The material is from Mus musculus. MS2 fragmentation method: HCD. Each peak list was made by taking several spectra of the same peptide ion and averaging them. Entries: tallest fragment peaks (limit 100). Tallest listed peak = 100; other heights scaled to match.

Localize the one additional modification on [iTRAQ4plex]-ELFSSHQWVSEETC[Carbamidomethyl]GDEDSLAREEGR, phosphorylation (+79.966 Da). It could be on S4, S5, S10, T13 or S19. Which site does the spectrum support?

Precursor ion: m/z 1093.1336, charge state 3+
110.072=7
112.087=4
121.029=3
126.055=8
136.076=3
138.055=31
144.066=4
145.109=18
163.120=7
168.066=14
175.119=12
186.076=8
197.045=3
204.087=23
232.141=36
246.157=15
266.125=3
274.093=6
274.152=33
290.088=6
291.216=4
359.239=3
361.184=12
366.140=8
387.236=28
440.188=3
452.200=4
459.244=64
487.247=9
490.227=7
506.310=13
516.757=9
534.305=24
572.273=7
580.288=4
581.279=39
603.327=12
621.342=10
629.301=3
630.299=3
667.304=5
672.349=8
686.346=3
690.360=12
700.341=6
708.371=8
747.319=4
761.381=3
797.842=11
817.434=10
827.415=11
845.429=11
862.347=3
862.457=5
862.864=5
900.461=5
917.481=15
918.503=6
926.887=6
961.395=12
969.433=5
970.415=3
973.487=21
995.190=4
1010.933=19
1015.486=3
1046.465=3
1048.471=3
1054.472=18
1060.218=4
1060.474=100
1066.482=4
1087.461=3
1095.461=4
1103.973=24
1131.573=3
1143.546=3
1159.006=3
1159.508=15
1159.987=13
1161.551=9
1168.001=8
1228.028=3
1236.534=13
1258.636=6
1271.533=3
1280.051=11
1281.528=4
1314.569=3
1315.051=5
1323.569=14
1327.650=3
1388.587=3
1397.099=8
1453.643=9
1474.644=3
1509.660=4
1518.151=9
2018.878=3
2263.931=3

Putting the modification on S10 matches y14++ at 797.842 and y16++ at 926.887; putting it on T13 does not. Supporting ion data: b7++ at 487.247, b6 at 845.429 and b7 at 973.487. Fit: S10, not S5. S10 fits b4 at 621.342, b6 at 845.429 and b7 at 973.487; the alternative, S4, fails to. The modified residue is S10: [iTRAQ4plex]-ELFSSHQWVS[Phospho]EETC[Carbamidomethyl]GDEDSLAREEGR.

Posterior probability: 99%
What each peak is: 110.072 -> Imm-H, 112.087 -> Imm-R-NH3, 145.109 -> intact tag, 175.119 -> y1, 232.141 -> y2, 246.157 -> a1, 266.125 -> HQ internal, 274.152 -> b1, 359.239 -> a2, 361.184 -> y3, 387.236 -> b2, 440.188 -> SSHQ internal, 452.200 -> HQW internal, 459.244 -> y8++, 487.247 -> b7++, 490.227 -> y4, 506.310 -> a3, 516.757 -> y9++, 534.305 -> b3, 572.273 -> y10-H2O++, 580.288 -> b8++, 581.279 -> y10++, 603.327 -> b4-H2O, 621.342 -> b4, 629.301 -> y5-NH3, 667.304 -> y12++, 690.360 -> b5-H2O, 700.341 -> y6-NH3, 708.371 -> b5, 747.319 -> y13++, 797.842 -> y14++, 817.434 -> a6, 827.415 -> b6-H2O, 845.429 -> b6, 900.461 -> y8-NH3, 917.481 -> y8, 926.887 -> y16++, 961.395 -> y17-H3PO4++, 973.487 -> b7, 1010.933 -> y18-H3PO4++, 1015.486 -> y9-NH3, 1060.474 -> precursor-H3PO4+++, 1087.461 -> precursor-NH3+++, 1103.973 -> y19-H3PO4++, 1143.546 -> y10-H2O, 1161.551 -> y10, 1168.001 -> y20-H3PO4++, 1236.534 -> y21-H3PO4++, 1258.636 -> b9, 1280.051 -> y22-H3PO4++, 1323.569 -> y23-H3PO4++, 1327.650 -> b10-H3PO4, 1397.099 -> y24-H3PO4++, 1453.643 -> y25-H3PO4++, 1474.644 -> b24-H3PO4++, 2018.878 -> b16-H3PO4